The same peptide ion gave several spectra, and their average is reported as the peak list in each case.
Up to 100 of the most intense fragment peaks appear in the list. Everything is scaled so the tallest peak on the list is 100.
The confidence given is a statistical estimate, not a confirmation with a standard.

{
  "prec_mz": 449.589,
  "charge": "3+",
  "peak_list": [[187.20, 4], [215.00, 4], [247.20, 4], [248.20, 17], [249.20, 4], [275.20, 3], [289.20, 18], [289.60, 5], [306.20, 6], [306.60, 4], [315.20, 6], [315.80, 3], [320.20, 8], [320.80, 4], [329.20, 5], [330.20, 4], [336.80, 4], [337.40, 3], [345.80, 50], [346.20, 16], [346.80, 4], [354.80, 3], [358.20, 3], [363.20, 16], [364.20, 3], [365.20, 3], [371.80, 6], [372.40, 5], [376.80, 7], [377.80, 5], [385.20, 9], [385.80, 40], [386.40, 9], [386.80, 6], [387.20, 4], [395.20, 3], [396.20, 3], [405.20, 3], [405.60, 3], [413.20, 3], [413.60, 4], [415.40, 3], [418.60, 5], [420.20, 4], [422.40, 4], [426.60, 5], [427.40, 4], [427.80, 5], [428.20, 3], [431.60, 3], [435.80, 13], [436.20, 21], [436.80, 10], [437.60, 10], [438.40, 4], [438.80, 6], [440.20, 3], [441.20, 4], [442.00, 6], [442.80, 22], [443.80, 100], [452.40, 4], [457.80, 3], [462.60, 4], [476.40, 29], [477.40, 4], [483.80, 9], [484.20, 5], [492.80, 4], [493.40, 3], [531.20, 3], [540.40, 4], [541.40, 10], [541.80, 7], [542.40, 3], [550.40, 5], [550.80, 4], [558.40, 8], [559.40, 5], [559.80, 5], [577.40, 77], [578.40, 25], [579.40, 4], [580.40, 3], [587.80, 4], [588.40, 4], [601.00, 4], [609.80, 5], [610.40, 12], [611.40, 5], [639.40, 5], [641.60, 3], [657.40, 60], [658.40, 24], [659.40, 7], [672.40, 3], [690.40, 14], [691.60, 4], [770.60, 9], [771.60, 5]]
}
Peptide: DGGKVTVITLDTK
Confidence in the match: 0.99
Modifications: none
Formula: C58H103N15O21
Calculated mass: 1345.7453 Da
Backbone bonds with an ion: 7 of 12
Annotated peaks:
- prec-H2O+++, 443.80
- y5+, 577.40
- b7+, 657.40
- y6++, 345.80
- b8++, 385.80
- y4+, 476.40
- y5+ iso1, 578.40
- b7+ iso1, 658.40
- b9++, 436.20
- y5++, 289.20
- y2+, 248.20
- y3+, 363.20
- y6+, 690.40
- b11-H2O++, 541.40
- b8+, 770.60
- b10-H2O++, 483.80
- b6+, 558.40
- b8+ iso1, 771.60
- y4+ iso1, 477.40
- y6+ iso1, 691.60
- y3+ iso1, 364.20
- b4+, 358.20

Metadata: The sample was obtained from Danio rerio. How were the ions fragmented? By CID. Fragments were measured at unit resolution, so match them within 0.5 m/z.